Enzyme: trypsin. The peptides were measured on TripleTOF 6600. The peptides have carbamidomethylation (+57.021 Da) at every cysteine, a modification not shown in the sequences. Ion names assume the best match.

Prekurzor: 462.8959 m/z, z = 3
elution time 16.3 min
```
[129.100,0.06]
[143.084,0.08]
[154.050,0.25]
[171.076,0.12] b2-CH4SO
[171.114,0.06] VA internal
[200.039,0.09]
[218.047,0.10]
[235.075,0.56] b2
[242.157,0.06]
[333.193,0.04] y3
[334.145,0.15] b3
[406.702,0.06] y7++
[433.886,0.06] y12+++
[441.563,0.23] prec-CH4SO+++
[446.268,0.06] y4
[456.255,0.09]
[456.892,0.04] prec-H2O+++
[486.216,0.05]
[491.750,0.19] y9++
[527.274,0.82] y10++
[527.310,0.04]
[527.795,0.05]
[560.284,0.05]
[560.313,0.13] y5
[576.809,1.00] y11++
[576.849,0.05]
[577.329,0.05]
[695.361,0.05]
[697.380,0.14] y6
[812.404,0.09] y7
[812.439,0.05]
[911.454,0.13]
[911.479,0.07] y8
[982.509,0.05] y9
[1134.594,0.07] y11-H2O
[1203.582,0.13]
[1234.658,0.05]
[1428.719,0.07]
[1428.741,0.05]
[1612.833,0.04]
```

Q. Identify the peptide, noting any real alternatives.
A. SM(ox)VAAVDHNLTGR
How sure: confident, 99%